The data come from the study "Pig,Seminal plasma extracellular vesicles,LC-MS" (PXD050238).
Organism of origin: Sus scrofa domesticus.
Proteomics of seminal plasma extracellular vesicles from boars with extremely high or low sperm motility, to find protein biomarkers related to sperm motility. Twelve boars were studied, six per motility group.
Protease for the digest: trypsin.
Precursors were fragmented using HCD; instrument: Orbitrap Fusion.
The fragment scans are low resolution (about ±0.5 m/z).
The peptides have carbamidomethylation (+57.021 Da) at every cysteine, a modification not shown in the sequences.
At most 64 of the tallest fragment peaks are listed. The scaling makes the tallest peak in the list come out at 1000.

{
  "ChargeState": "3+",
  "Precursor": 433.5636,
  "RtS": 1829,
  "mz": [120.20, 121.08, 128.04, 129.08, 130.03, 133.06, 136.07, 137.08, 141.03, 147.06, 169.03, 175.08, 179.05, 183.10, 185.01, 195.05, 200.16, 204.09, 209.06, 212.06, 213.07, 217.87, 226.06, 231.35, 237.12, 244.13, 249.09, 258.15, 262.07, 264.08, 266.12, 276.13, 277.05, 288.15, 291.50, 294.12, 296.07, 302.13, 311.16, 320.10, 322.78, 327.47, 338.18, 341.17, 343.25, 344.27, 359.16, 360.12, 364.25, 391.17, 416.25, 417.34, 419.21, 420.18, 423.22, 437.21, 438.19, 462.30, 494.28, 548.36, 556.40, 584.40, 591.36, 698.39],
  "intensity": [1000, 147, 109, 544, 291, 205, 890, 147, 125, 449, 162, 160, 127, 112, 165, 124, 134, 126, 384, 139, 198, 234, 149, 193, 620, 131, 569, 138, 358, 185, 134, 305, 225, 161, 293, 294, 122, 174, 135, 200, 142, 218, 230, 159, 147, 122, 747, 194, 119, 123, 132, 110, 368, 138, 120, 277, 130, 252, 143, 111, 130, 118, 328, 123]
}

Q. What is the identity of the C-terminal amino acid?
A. Residue: lysine (K).

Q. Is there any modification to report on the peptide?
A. Negative.

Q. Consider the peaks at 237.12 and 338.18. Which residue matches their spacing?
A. The match is threonine (T): gap 101.06, residue mass 101.05.

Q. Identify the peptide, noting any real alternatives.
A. HVTVFENLPDK [0.99]

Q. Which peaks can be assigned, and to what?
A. {"y1": 147.06, "y2": 262.07, "y3": 359.16, "b2": 237.12, "b3": 338.18, "b4": 437.21, "y1-H2O": 129.08, "y2-H2O": 244.13, "y3-H2O": 341.17, "b3-H2O": 320.10, "b4-H2O": 419.21, "a2": 209.06, "Imm-F": 120.20, "y3+i": 360.12, "b4-H2O+i": 420.18}

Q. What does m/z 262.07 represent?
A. The peak at m/z 262.07 belongs to y2, i.e. the last 2 residues (DK), charge 1+.

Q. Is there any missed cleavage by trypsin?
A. Zero missed sites.

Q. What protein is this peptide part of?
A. Inhibitor of carbonic anhydrase (INHCA, Q29545), residues 226 to 236 (other genes whose proteins hold it: 15).